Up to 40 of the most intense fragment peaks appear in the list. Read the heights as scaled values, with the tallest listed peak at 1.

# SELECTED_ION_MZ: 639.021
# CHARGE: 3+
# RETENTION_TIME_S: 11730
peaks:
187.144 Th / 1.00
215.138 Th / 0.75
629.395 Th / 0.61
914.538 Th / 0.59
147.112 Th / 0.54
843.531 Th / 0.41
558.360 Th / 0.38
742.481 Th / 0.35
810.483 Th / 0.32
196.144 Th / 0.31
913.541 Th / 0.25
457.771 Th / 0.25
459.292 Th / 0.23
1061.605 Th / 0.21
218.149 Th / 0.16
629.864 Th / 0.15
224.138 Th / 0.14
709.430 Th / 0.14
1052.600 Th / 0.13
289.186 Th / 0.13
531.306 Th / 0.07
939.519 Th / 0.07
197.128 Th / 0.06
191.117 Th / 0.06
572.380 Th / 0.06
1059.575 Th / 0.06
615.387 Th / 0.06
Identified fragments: 147.112 = y1 | 187.144 = y3^2 | 558.360 = y5 | 629.395 = y6 | 742.481 = y7 | 843.531 = y8 | 191.117 = a2 | 197.128 = int. LT-H2O | 215.138 = int. LT
Possible identities:
- FAPTSTPEQLTLAGQLLK (prob. 0.90)
Chemical formula: C87H143N21O27
Monoisotopic mass: 1914.0462 Da
Share of listed intensity explained: 56%
Bonds covered: 6 of 17
Protein match: Guanine deaminase (guaD, Q88F18)
Protein positions: 206-223
Species: Pseudomonas putida

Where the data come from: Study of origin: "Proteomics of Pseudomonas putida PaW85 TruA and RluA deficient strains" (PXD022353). organism=Pseudomonas putida KT2440. The sample: strain: PaW85 (KT2440 isogenic); material: whole cells; genotype: wild type; medium: M9 glucose + casamino acids; time: mid-log phase. Digest: trypsin. These spectra were measured on LTQ Orbitrap XL.